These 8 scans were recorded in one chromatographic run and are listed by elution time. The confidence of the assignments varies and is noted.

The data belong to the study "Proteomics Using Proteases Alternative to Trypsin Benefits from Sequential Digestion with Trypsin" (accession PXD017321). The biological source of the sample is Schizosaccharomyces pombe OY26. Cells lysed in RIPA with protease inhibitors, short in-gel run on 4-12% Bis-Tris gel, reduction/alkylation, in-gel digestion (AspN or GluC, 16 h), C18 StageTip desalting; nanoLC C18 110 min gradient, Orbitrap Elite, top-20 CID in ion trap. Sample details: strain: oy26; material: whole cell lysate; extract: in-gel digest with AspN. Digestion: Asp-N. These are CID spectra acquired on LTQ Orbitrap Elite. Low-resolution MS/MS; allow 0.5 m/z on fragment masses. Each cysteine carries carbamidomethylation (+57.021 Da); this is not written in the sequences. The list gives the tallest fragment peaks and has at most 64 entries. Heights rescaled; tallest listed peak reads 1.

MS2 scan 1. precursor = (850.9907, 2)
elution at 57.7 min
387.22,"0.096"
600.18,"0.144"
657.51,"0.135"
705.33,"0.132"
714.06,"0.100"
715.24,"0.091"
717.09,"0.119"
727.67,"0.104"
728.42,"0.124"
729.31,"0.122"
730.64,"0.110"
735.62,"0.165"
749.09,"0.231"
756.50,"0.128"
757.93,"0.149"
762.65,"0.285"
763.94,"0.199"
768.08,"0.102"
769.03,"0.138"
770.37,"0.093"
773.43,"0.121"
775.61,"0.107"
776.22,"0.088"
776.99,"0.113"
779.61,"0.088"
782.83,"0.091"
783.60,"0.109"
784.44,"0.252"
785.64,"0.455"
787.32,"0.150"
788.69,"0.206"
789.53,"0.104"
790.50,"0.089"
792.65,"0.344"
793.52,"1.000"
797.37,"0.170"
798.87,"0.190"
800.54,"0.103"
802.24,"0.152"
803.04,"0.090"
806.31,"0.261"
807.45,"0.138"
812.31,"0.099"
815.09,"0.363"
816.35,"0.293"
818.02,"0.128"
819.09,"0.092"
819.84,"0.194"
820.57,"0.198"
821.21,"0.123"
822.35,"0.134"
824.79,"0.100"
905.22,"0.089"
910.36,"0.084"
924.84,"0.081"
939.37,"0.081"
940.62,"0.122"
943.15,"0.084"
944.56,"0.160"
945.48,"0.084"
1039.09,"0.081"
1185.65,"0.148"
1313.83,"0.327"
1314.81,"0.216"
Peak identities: 387.22 -> y4 | 756.50 -> y8 | 816.35 -> b8 | 944.56 -> b9 +K | 1185.65 -> b12 +GIA | 1313.83 -> b13 +K | 945.48 -> b9 isotope | 1314.81 -> b13 isotope
First choice: DSRTVLGSKGIAKPLSA selected as M+1 (99%)
Monoisotopic mass: 1698.9628 Da
Source protein: Protein phosphatase 2C homolog 3 (ptc3, Q09173)
Residues: 139-155

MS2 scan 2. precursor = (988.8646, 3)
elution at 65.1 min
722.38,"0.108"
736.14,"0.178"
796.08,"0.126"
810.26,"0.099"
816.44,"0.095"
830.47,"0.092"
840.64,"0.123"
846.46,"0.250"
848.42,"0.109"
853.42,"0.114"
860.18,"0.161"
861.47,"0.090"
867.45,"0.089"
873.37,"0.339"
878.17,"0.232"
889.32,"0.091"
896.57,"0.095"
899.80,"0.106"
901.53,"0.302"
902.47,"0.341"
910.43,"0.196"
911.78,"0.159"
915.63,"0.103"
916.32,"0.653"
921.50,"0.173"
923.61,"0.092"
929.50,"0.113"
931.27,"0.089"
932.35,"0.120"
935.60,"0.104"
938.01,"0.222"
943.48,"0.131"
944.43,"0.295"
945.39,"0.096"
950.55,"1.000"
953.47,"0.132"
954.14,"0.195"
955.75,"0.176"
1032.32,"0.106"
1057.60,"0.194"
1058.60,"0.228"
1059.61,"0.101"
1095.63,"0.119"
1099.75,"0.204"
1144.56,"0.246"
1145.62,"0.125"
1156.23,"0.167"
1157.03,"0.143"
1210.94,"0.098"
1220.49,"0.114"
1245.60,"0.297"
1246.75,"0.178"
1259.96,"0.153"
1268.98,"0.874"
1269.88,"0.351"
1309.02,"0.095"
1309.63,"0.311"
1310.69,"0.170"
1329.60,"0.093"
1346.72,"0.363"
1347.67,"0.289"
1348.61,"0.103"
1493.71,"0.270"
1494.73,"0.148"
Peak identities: 830.47 -> y7 | 901.53 -> y8 +A | 1057.60 -> y10 +GV | 1144.56 -> y11 +S | 1245.60 -> y12 +T | 1346.72 -> y13 +T | 1493.71 -> y14 +F | 953.47 -> y17++ +KFH | 1099.75 -> y19++ +YE | 1156.23 -> y20++ +L | 1220.49 -> y21++ +K | 1268.98 -> y22++ +P | 902.47 -> y24+++ +PA | 950.55 -> y26+++ +SG | 929.50 -> b9 | 736.14 -> b13++ | 860.18 -> b15++ +FT | 910.43 -> b16++ +T | 1309.63 -> b24++ | 873.37 -> b24+++ | 1058.60 -> b10 or b20-H2O++ | 1145.62 -> y11 isotope | 1246.75 -> y12 isotope | 1347.67 -> y13 isotope | 1494.73 -> y14 isotope
First choice: DSGPAPKLYEKFHFTTSGVAQRAKKTV selected as M+1 (99%)
Monoisotopic mass: 2962.5665 Da
Source protein: Probable transketolase (SPBC2G5.05, Q9URM2)
Residues: 642-668

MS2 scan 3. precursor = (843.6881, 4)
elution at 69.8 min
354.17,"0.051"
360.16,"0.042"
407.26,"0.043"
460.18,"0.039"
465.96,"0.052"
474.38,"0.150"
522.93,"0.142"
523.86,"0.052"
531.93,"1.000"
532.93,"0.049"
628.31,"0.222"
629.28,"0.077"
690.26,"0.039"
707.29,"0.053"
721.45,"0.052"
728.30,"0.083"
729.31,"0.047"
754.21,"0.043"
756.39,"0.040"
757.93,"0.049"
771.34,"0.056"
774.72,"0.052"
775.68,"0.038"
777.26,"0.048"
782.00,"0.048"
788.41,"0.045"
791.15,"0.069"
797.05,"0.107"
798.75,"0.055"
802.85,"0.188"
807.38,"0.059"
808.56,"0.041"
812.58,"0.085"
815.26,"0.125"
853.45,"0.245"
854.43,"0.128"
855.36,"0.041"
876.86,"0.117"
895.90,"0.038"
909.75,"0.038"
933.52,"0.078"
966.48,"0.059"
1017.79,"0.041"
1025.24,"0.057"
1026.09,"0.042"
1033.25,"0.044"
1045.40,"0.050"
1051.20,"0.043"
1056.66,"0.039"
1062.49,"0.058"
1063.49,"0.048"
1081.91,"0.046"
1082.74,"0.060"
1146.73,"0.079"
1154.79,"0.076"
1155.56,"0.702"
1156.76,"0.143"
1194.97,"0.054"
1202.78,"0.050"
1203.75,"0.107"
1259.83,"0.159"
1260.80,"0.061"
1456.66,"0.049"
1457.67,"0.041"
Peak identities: 460.18 -> y5 | 628.31 -> y7 +PA | 756.39 -> y8 +K | 853.45 -> y9 +P | 966.48 -> y10 +I | 1155.56 -> y22++ | 474.38 -> b7++ | 1062.49 -> b8 +D | 531.93 -> b8++ | 812.58 -> b13++ | 876.86 -> b14++ +K | 1025.24 -> b17++ +PAE | 1259.83 -> b21++ | 522.93 -> b8-H2O++ | 802.85 -> y23-H2O+++ or b20+++ | 629.28 -> y7 isotope | 854.43 -> y9 isotope | 1063.49 -> b8 isotope
First choice: DIDRYRKDPEGFMKPAELNEIPKPAGKAGQ selected as M+1 (85%)
Monoisotopic mass: 3369.7140 Da
Source protein: Eukaryotic translation initiation factor 3 subunit C (nip1, O14164)
Residues: 273-302

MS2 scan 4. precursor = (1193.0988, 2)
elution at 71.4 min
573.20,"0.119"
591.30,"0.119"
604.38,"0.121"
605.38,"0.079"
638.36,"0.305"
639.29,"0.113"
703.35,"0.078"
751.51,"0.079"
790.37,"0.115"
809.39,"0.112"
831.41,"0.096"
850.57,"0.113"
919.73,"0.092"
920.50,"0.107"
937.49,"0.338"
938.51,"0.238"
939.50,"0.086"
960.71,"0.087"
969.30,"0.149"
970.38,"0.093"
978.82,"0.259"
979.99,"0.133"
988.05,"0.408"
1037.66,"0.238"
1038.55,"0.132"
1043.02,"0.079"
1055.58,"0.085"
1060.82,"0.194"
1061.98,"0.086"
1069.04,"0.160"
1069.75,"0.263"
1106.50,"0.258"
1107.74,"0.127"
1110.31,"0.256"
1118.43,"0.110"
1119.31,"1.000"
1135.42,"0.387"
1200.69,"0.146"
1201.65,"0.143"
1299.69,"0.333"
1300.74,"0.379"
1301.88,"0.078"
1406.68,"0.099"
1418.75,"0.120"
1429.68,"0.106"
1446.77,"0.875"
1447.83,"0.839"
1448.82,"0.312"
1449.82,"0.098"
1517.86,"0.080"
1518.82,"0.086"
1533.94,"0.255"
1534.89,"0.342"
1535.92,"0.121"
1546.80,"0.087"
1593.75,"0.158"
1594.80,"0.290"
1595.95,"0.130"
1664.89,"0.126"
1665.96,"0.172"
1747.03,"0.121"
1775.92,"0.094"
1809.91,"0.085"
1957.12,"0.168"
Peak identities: 638.36 -> y5 | 850.57 -> y7 +PD | 1106.50 -> y9 +KK | 1447.83 -> y12 +PN[Deamidated]E | 1594.80 -> y13 +F | 1665.96 -> y14 +A | 1043.02 -> y17++ +KYQ | 1135.42 -> y19++ +AI | 591.30 -> b5 | 790.37 -> b7 +QA | 937.49 -> b8 +F | 1406.68 -> b12 | 1534.89 -> b13 +K | 1747.03 -> b15 +PD | 988.05 -> b17++ +EV | 1069.75 -> b18++ +Y | 1119.31 -> b19++ +V | 1429.68 -> y12-H2O | 1775.92 -> y15-H2O | 573.20 -> b5-H2O | 919.73 -> b8-H2O | 920.50 -> b8-NH3 | 1517.86 -> b13-NH3 | 1957.12 -> y16 or b17-H2O | 639.29 -> y5 isotope | 938.51 -> b8 isotope | 1448.82 -> y12 isotope | 1518.82 -> b13-NH3 isotope | 1535.92 -> b13 isotope | 1595.95 -> y13 isotope
First choice: DAIKYQAFPN[Deamidated]EKKPDEVYVE selected as M+1 (75%) or DAIKYQAFPNEKKPDEVYVE selected as M+2 (10%)
A deamidated peptide is hard to tell from a heavier isotope of the unmodified one.
Source protein: ATP-dependent 6-phosphofructokinase (pfk1, O42938)
Residues: 117-136

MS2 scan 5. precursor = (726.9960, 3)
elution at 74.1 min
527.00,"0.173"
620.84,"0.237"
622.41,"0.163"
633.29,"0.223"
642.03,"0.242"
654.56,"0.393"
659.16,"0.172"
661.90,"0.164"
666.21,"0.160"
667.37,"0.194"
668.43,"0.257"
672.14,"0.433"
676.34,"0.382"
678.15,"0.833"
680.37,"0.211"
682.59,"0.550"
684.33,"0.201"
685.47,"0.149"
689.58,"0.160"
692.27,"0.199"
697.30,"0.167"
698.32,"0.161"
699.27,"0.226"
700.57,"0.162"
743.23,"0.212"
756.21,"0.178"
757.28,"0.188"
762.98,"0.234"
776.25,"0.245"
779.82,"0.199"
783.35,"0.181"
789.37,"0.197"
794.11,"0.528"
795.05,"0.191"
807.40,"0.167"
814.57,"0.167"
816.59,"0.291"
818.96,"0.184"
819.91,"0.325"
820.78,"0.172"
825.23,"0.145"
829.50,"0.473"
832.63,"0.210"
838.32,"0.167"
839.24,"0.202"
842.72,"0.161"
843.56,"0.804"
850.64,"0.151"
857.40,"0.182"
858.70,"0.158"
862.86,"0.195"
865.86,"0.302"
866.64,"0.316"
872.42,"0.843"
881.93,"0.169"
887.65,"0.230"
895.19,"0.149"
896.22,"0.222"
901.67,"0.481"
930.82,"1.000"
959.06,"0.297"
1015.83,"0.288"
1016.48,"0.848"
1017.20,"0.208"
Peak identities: 684.33 -> y6 | 783.35 -> y7 +V | 838.32 -> b7 | 527.00 -> b9++ +VD | 642.03 -> b11++ +TE | 816.59 -> b14++ +LVH | 865.86 -> b15++ +V | 930.82 -> b16++ +E | 959.06 -> b17++ +G
First choice: PSDCKYSVDTELVHVEGNE selected as M+1 (99%)
Monoisotopic mass: 2176.9583 Da
Source protein: Cystathionine beta-lyase (str3, O94350)
Residues: 2-20

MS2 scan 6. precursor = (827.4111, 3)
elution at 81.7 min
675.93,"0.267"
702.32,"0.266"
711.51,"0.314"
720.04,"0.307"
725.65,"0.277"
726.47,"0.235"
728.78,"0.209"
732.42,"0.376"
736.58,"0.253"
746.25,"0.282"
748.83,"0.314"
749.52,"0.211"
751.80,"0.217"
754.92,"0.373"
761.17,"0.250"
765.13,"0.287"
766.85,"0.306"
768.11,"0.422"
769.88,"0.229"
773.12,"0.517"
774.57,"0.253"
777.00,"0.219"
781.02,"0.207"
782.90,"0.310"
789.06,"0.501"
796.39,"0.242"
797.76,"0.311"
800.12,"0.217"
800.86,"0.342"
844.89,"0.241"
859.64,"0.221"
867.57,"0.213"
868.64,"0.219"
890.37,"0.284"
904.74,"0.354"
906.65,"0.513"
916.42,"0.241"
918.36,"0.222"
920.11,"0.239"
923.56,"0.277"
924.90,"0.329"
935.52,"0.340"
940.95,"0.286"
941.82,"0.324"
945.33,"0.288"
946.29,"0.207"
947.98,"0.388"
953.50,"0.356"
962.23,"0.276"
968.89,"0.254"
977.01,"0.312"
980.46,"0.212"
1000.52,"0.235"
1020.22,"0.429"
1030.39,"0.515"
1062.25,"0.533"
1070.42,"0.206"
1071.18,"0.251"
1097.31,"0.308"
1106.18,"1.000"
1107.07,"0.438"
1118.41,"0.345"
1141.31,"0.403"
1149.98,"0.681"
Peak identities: 746.25 -> y7 | 945.33 -> y9 +KA | 1062.25 -> y19++ | 1118.41 -> y20++ +L | 675.93 -> b11++ | 711.51 -> b12++ +A | 768.11 -> b13++ +L | 867.57 -> b15++ +KA | 940.95 -> b16++ +F | 1020.22 -> b18++ +AS | 1106.18 -> b20++ +TA | 1149.98 -> b21++ +S | 946.29 -> y9 isotope
First choice: DKLTQDDRNTYALKAFASTASY selected as M+1 (98%)
Monoisotopic mass: 2478.2027 Da
Source protein: Bifunctional purine biosynthesis protein ade10 (ade10, O74928)
Residues: 157-178

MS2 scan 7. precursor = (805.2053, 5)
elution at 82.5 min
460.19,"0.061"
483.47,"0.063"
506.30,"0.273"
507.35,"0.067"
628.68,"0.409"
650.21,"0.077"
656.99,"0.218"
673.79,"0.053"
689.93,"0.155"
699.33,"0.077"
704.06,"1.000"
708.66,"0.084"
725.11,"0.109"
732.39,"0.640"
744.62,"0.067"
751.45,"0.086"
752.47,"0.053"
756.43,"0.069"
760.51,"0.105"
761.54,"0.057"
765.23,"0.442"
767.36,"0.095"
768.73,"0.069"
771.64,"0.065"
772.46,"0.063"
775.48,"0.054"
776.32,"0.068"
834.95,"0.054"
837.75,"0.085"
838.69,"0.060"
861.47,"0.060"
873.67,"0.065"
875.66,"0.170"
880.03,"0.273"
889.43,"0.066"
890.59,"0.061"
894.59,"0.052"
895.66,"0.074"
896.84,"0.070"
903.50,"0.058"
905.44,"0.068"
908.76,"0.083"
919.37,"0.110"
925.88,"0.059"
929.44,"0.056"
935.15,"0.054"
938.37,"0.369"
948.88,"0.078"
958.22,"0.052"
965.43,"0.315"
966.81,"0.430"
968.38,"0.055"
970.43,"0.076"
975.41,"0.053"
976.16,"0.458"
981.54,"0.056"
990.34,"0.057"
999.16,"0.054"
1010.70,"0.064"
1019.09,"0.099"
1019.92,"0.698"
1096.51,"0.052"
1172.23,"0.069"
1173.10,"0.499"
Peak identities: 506.30 -> y4 | 965.43 -> y8 | 1096.51 -> y9 +M | 919.37 -> b8 | 732.39 -> b20+++ | 837.75 -> b22+++ +WE | 507.35 -> y4 isotope
First choice: DLASRGYRSLGVARKIEGQHWEIMGIMPCSDPPRH selected as M+2 (90%)
Monoisotopic mass: 4018.9829 Da
Source protein: Plasma membrane ATPase 1 (pma1, P09627)
Residues: 502-536

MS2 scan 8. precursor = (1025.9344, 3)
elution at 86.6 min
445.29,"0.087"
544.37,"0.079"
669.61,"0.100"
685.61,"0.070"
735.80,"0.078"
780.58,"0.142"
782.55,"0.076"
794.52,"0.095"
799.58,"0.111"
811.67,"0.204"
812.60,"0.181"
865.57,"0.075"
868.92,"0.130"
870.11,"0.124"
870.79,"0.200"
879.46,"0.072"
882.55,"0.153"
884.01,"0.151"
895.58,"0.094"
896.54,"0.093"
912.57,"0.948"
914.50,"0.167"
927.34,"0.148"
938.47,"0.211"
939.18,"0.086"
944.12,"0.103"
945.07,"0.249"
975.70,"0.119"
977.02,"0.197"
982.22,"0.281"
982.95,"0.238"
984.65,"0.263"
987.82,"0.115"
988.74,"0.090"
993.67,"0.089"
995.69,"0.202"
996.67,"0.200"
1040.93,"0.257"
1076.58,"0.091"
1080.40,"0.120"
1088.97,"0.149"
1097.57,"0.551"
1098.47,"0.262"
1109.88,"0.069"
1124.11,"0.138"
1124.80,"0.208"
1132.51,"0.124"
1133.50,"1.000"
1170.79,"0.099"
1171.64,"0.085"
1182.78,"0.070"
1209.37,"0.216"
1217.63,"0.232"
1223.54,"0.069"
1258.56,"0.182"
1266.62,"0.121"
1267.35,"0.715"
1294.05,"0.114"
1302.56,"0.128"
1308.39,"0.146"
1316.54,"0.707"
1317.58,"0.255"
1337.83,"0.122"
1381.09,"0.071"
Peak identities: 445.29 -> y4 | 544.37 -> y5 +V | 882.55 -> y9 | 995.69 -> y10 +I | 1223.54 -> y12 +N[Deamidated]I | 1337.83 -> y13 +N | 669.61 -> y13++ | 1209.37 -> y25++ | 1302.56 -> y26++ +W | 987.82 -> y29+++ +KTK | 1170.79 -> b11 | 685.61 -> b13++ +KA | 927.34 -> b18++ | 984.65 -> b19++ +N[Deamidated] | 1097.57 -> b21++ +II | 1133.50 -> b22++ +A | 1217.63 -> b24++ +PA | 1266.62 -> b25++ +V | 1316.54 -> b26++ +V | 794.52 -> y8-NH3 | 865.57 -> y9-NH3 | 975.70 -> b19-H2O++ | 811.67 -> y8 or b16-H2O++ | 1171.64 -> b11 isotope
First choice: DKTKWGGKGVLKAVGNVNN[Deamidated]IIAPAVVKANL (55%) or DKTKWGGKGVLKAVGNVN[Deamidated]NIIAPAVVKANL (30%)
Source protein: Enolase 1-1 (eno101, P40370)
Residues: 53-82